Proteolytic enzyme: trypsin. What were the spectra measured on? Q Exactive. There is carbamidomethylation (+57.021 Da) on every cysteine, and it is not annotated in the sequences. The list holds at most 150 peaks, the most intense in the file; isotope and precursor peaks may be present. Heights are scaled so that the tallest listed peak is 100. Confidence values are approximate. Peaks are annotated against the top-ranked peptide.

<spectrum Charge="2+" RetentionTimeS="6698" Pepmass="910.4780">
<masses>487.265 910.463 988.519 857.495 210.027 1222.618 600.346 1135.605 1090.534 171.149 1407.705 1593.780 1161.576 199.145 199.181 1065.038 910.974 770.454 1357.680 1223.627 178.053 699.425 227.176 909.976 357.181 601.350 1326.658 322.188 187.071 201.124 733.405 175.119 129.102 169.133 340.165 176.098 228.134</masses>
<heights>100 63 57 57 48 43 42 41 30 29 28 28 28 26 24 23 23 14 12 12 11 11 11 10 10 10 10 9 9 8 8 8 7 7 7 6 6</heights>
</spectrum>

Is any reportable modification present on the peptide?
Nope.

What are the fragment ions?
y1: 175.119
internal GE: 187.071
a2: 199.181
b2: 227.176
y5: 487.265
y6: 600.346
y6 M+1: 601.350
y7: 699.425
y8: 770.454
y9: 857.495
y10: 988.519
y11: 1135.605
y12: 1222.618
y12 M+1: 1223.627
y14: 1407.705
y16: 1593.780

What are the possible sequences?
#1 LIGEGQSFMSAVLPAGSR (very likely, 90%)
Likely also present: NLEAQGVTWKDMPVAGGGGEAAMTALR (3+, m/z 910.78): b2 228.134, b3 357.181, y7 733.405, y12 1090.534, y13 1161.576